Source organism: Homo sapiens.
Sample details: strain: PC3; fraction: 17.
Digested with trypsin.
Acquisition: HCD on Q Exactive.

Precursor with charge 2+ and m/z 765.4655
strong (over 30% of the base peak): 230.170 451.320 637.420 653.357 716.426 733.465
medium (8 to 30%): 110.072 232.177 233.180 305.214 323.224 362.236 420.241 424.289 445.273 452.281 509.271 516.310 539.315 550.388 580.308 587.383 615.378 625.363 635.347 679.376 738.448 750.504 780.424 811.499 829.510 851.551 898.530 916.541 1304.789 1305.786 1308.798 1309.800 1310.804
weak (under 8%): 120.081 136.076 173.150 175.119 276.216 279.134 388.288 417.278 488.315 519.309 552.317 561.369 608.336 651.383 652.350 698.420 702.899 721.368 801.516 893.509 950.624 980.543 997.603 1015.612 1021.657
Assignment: [TMTpro]-GM[Oxidation]AVTISVK[TMTpro], 99%
Formula: C55[13C]14H122N12[15N]4O19S
Precursor mass error: +1.3 ppm
Matched intensity: 48%
Bond coverage: 8 of 8
Source protein: Interleukin-18 (IL18, Q14116)
Protein positions: 95-103
Species: Homo sapiens
Residues the ladder does not order: none
Peaks accounted for:
305.214: cleaved tag
362.236: b1
417.278: y5-H2O++
445.273: b2-CH4SO
451.320: y1
509.271: b2
516.310: b3-CH4SO
550.388: y2
552.317: a3
580.308: b3
615.378: b4-CH4SO
637.420: y3
651.383: a4
679.376: b4
716.426: b5-CH4SO
733.465: parent-CH4SO++
750.504: y4
780.424: b5
829.510: b6-CH4SO
851.551: y5
893.509: b6
916.541: b7-CH4SO
950.624: y6
980.543: b7
1015.612: b8-CH4SO
1021.657: y7